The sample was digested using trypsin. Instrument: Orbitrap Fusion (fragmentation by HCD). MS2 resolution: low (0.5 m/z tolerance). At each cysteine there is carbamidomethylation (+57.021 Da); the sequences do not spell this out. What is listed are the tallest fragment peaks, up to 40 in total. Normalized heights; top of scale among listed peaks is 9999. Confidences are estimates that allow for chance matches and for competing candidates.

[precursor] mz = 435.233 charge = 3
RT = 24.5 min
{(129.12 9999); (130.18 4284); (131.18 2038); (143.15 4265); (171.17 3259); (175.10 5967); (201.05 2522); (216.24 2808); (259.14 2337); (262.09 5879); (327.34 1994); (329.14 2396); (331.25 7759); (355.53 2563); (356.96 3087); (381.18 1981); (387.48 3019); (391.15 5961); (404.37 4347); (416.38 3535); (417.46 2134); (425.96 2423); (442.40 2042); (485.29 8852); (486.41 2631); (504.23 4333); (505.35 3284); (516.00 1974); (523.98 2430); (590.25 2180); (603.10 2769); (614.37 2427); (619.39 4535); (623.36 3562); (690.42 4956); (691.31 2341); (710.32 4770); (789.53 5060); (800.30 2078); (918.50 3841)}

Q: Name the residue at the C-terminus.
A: Residue: arginine (R).

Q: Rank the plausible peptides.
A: VASKEVADLESR (99%)

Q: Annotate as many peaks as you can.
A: 175.10: y1+ | 262.09: y2+ | 391.15: y3+ | 504.23: y4+ | 619.39: y5+ | 690.42: y6+ | 789.53: y7+ | 918.50: y8+ | 523.98: y9++ | 603.10: y11++ | 171.17: b2+ | 614.37: b6+ | 800.30: b8+ | 143.15: a2+ | 691.31: y6+ 13C

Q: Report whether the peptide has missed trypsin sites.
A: Count: 1. Location: after K4.